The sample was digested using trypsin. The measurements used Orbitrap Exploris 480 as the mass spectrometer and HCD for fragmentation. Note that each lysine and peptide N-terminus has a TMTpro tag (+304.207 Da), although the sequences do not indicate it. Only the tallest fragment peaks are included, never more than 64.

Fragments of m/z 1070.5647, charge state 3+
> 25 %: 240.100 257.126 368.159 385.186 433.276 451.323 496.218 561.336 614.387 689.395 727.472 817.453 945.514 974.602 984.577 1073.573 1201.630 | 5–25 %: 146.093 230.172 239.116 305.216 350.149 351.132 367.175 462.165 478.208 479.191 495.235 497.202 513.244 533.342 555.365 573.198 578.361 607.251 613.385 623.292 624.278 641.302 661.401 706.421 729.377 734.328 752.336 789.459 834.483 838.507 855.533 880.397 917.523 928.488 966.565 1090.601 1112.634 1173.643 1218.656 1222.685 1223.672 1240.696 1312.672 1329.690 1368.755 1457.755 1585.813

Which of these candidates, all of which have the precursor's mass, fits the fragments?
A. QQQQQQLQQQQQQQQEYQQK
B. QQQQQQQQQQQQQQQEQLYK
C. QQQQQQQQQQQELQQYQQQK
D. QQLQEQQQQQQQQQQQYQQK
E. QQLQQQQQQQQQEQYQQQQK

Option B. Looking at matched b and y ions, we get 7 for A, 18 for B, 11 for C, 3 for D and 3 for E.

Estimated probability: 0.99
Annotation:
y2+ 614.387
y1+ 451.323
b5+ 945.514
b4+ 817.453
b3+ 689.395
y3+ 727.472
b6+ 1073.573
int(QQ) 257.126
b7+ 1201.630
b2+ 561.336
y5+ 984.577
b1+ 433.276
int(QQQ) 385.186
y4+ 855.533
int(QQQQ) 513.244
y6+ 1112.634
b8+ 1329.690
y7+ 1240.696
a3+ 661.401
y5-H2O+ 966.565
whole tag 305.216
y8+ 1368.755
b9+ 1457.755
a4+ 789.459
y7-NH3+ 1223.672
y7-H2O+ 1222.685
b10+ 1585.813
y4-NH3+ 838.507
b8-NH3+ 1312.672
a2+ 533.342
b5-NH3+ 928.488
a5+ 917.523
a7+ 1173.643